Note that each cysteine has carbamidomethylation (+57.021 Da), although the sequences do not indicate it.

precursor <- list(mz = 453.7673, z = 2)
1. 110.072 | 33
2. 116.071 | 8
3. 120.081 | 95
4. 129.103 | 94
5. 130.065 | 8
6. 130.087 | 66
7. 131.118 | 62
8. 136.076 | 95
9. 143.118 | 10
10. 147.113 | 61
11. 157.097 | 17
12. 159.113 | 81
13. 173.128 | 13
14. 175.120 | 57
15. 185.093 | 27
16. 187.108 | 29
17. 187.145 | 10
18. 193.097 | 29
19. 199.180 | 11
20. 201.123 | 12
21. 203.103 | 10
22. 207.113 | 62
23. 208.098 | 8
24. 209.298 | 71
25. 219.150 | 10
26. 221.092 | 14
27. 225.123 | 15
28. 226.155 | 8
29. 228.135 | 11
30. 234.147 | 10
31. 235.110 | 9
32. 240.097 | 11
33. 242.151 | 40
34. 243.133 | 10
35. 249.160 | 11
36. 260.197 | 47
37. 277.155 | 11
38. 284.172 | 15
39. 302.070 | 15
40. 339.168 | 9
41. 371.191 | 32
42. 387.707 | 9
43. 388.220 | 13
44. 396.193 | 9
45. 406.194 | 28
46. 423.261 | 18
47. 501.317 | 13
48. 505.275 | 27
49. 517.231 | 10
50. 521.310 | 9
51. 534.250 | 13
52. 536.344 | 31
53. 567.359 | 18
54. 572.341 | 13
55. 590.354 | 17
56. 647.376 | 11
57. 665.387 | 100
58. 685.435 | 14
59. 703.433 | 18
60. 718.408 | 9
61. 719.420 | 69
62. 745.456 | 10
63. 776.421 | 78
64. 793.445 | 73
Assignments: y1-18 = 129.10, y1-17 = 130.09, immonium Y = 136.08, y1 = 147.11, b2-17 = 225.12, b2 = 242.15, y2 = 260.20, b3 = 371.19, y6-18^2+ = 388.22, internal-ELY = 406.19, y3 = 423.26, y4 = 536.34, y5-18 = 647.38, y5 = 665.39, y6-17 = 776.42, y6 = 793.45
Candidate: IQELYLK, probability 99%
Formula: C43H71N9O12
Calculated monoisotopic mass: 905.5222 Da
Precursor error: -2.4 ppm
Explained intensity: 43%
Bonds covered: 6 of 6
Protein's organism: Liquorilactobacillus hordei
Residues whose order the peaks leave open: none

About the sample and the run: The sample: organism: Liquorilactobacillus hordei; strain: TMW 1.1822; material: whole culture cells; treatment: none (single culture); time: 10 hour; medium: water kefir medium. Cleaved with trypsin. Measured on Q Exactive HF (HCD).